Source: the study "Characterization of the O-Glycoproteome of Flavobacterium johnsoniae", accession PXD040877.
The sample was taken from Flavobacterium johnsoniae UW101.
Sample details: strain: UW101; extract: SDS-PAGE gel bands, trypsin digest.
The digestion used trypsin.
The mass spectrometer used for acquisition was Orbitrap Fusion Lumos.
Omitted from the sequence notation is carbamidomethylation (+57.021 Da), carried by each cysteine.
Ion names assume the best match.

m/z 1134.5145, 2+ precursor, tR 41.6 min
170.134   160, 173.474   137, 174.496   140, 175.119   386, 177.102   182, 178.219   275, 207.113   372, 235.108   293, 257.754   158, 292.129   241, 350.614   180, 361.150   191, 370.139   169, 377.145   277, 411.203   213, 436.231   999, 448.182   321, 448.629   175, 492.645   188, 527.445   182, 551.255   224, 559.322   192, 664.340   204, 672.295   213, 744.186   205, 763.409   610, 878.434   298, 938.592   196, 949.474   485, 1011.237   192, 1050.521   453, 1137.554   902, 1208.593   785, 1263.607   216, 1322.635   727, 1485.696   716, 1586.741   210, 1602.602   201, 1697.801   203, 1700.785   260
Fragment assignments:
175.119,y1
207.113,a2
235.108,b2
292.129,b3
377.145,internal-DFN
436.231,y3
448.182,internal-GFEN
551.255,y4
664.340,y5
763.409,y6
878.434,y7
949.474,y8
1050.521,y9
1137.554,y10
1208.593,y11
1322.635,y12
1485.696,y13
1586.741,y14
1700.785,y15
Call: AYGFENTYNASTADVLDFNR
Confidence: near certain, 99%
Molecular formula: C100H142N26O35 | Monoisotopic mass: 2267.0131 Da | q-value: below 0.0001 | Species: Flavobacterium johnsoniae | Measured neutral mass: 2267.014 Da